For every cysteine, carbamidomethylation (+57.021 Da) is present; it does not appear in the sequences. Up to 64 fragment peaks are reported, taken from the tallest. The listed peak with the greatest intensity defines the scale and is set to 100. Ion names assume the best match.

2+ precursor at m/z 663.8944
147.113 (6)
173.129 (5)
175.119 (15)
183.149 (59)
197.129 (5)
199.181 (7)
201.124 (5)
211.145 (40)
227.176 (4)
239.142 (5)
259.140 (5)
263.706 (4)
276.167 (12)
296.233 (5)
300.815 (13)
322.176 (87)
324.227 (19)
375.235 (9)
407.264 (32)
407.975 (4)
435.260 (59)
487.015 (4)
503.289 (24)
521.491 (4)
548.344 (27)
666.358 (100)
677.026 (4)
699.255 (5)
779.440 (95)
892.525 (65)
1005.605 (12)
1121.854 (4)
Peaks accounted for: y_1 +R = 175.119 | y_2 +T = 276.167 | y_3 +V = 375.235 | y_4 +Q = 503.289 | y_5 +Y = 666.358 | y_6 +L = 779.440 | y_7 +L = 892.525 | y_8 +L = 1005.605 | b_3 +(-17.03)-QLP = 322.176 | b_4 +L = 435.260 | b_5 +L = 548.344 | y_2-NH3 = 259.140 | a_2 = 197.129 | a_4 = 407.264 | internal-VT-CO = 173.129 | internal-LP-CO = 183.149 | internal-LL-CO = 199.181 | internal-VT = 201.124 | internal-LP = 211.145 | internal-LL = 227.176 | internal-LPL = 324.227
Leading candidate: (-17.03)-QLPLLLYQVTR, probability 99%
Chemical formula: C63H103N15O16
Monoisotopic mass: 1325.7707 Da
Error: +2.7 ppm
Cleavages seen: 8 of 10
Protein match: Probable proline--tRNA ligase, mitochondrial (Pars2, Q5M7W7)
Location: 176-186
Species: Rattus norvegicus
Neutral mass: 1325.774 Da
Residues whose order the peaks leave open: Q1-P3

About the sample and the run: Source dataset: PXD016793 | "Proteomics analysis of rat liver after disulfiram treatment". The biological source of the sample is Rattus norvegicus. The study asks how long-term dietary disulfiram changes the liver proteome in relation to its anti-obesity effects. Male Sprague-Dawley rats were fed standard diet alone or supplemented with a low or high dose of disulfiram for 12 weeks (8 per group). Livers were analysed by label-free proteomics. Conditions of this sample: strain: Sprague-Dawley; material: liver; treatment: none (standard diet alone); dose: 0 mg/kg body weight; medium: standard diet; time: 12 weeks. Proteolysis: trypsin. Fragmentation was carried out by HCD, with Q Exactive as the instrument.